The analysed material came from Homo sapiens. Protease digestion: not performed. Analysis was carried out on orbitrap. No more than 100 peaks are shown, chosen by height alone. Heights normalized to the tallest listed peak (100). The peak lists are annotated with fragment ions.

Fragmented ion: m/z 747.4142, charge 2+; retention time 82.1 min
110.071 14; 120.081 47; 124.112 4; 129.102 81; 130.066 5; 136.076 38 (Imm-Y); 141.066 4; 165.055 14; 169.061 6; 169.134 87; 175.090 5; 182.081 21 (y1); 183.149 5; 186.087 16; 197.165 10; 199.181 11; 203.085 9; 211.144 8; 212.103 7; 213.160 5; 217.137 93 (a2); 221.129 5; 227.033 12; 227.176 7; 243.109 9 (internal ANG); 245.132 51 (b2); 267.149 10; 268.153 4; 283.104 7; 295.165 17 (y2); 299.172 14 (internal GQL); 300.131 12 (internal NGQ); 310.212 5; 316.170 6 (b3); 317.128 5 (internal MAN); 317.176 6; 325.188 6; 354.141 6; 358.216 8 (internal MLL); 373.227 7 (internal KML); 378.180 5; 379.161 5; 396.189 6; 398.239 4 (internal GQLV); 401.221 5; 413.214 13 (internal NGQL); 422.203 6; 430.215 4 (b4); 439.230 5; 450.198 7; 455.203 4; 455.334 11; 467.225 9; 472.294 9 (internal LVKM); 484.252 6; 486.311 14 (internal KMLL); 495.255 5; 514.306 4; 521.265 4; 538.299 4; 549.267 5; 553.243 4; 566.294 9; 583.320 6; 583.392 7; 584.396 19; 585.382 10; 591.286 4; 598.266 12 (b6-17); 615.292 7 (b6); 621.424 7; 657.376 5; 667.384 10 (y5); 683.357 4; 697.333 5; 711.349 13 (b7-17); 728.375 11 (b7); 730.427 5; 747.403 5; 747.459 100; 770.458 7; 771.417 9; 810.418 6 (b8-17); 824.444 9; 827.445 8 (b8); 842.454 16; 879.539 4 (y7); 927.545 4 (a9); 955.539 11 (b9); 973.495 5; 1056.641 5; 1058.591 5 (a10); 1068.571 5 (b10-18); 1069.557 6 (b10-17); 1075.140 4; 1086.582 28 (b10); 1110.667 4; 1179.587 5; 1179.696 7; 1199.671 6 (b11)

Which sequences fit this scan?
1. LMANGQLVKMLLY, probability 99%

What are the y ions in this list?
y1, y2, y5 and y7.

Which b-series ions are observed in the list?
b2, b3, b4, b6, b7, b8, b9, b10 and b11.

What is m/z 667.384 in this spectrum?
The identity of the m/z 667.384 peak is y5: the last 5 residues (KMLLY), charge 1+.